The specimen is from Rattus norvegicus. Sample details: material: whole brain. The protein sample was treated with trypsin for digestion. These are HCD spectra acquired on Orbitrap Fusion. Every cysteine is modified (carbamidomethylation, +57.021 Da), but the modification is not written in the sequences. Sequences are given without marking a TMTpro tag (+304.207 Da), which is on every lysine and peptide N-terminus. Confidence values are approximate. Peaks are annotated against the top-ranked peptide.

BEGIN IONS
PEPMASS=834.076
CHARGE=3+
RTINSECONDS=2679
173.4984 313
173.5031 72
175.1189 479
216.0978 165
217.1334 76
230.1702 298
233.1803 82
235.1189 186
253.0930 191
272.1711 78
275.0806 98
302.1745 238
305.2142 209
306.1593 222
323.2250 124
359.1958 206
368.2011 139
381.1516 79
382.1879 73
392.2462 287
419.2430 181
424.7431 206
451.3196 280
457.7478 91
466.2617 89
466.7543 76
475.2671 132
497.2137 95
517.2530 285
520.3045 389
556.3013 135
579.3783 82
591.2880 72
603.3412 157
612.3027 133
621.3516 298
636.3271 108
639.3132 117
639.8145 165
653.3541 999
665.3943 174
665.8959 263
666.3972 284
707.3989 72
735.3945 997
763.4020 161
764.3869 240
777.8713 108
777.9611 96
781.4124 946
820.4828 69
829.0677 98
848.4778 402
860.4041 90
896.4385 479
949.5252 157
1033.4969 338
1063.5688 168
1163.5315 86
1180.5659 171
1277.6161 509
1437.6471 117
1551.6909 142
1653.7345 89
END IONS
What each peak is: 175.12 y1 | 306.16 y2 | 419.24 y3 | 556.30 y4 | 653.35 y5 | 781.41 y6 | 896.44 y7 | 1033.50 y8 | 517.25 y8++ | 1180.57 y9 | 1277.62 y10 | 639.31 y10++ | 1437.65 y11 | 1551.69 y12 | 392.25 b1 | 520.30 b2 | 621.35 b3 | 735.39 b4 | 848.48 b5 | 949.53 b6 | 1063.57 b7 | 860.40 b12++ | 636.33 y5-NH3 | 764.39 y6-NH3 | 1163.53 y9-NH3 | 603.34 b3-H2O | 707.40 a4 | 820.48 a5 | 216.10 int(TN) | 235.12 int(PH) | 253.09 int(HD) | 275.08 int(NC) | 381.15 int(HDQ) | 382.19 int(PFH) | 497.21 int(PFHD) | 305.21 cleaved tag | 639.81 y10++ iso1
Likeliest peptide: SQTNLTNCPFHDQPHLMR
Estimated probability: 99%
Formula: C100[13C]7H167N31[15N]2O32S2 | Theoretical neutral mass: 2499.2072 Da | Share of listed intensity explained: 71% | Bond coverage: 17 of 17 | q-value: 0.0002 | Protein's organism: Rattus norvegicus | Measured neutral mass: 2499.206 Da